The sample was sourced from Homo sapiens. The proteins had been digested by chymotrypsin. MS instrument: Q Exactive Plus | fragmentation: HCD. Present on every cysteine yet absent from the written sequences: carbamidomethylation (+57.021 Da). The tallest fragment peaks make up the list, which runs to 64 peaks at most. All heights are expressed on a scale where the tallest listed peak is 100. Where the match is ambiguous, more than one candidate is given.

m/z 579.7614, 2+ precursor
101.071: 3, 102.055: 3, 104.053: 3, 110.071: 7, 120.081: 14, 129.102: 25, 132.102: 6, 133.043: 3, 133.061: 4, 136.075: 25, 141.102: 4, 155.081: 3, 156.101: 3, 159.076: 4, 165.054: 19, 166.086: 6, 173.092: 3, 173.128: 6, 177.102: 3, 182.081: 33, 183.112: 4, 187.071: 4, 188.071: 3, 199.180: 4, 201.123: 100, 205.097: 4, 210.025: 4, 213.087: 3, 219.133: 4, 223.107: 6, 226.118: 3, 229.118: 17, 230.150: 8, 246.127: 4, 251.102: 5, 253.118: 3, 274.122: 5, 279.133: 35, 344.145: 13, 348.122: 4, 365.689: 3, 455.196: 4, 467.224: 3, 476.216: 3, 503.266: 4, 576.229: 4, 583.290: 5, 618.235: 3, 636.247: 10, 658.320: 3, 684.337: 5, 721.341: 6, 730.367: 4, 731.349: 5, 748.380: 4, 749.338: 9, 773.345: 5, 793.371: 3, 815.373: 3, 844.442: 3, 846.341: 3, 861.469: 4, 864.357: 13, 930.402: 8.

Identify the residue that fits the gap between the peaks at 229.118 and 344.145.
A residue mass of 115.027, that of aspartate (D), matches the observed gap of 115.027.

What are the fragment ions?
| m/z | ion |
|---|---|
| 104.053 | immonium M |
| 133.043 | immonium C(cam) |
| 136.075 | immonium Y |
| 182.081 | y1 |
| 201.123 | a2 |
| 229.118 | b2 |
| 230.150 | int TK |
| 246.127 | int CI-CO |
| 274.122 | int CI |
| 344.145 | b3 |
| 348.122 | int DMT |
| 455.196 | y3 |
| 476.216 | int DMTK |
| 503.266 | int TKCI |
| 576.229 | b5 |
| 583.290 | y4 |
| 684.337 | y5 |
| 815.373 | y6 |
| 846.341 | b7-H2O |
| 864.357 | b7 |
| 930.402 | y7 |

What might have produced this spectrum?
DIDMTKCIY
Certainty: 0.99

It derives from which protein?
NADH dehydrogenase [ubiquinone] iron-sulfur protein 8, mitochondrial (NDUFS8, O00217), residues 144 to 152.

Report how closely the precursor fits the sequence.
Error -1.2 ppm vs. calculated m/z 579.7621.